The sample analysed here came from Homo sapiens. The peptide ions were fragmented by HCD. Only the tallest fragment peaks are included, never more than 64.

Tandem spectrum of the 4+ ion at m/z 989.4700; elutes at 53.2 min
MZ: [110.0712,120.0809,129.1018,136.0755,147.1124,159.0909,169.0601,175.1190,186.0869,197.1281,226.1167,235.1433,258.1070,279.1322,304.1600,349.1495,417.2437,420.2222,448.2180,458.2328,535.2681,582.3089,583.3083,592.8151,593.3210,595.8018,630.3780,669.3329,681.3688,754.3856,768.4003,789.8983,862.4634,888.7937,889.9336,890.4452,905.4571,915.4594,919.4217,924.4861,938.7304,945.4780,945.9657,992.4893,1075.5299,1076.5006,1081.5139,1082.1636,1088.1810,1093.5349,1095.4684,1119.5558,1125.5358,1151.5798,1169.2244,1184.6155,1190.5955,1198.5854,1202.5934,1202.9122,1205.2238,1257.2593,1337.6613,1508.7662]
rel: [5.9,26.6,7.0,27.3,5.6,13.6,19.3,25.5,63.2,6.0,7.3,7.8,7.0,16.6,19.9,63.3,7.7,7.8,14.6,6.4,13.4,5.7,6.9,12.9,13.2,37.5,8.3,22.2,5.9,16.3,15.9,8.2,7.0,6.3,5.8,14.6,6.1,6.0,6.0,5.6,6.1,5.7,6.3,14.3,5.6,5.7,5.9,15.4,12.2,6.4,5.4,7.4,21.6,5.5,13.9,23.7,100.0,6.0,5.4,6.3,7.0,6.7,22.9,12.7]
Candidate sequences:
#1 AELFM[Oxidation]EQQHLKEAGFC[Carbamidomethyl]IQEAAGLFPTSHSVLYMR | 0.90
Chemical formula: C176H268N46O52S3
Precursor mass error: -10.0 ppm
Explained intensity: 41%
Order not fixed by the main ion series: A1-Q18, E19-A20, G22-L23, L31-M33
Fragment matches:
  110.0712 H immonium
  120.0809 F immonium
  136.0755 Y immonium
  175.1190 y1
  258.1070 int. EQ
  582.3089 y4
  595.8018 y10^2
  669.3329 y11^2
  681.3688 y5
  754.3856 y13^2
  768.4003 y6
  789.8983 y14^2
  889.9336 y16^2
  905.4571 y7
  992.4893 y8
  1075.5299 y9-18
  1076.5006 y9-17
  1081.5139 y19-18^2
  1093.5349 y9
  1190.5955 y10
  1337.6613 y11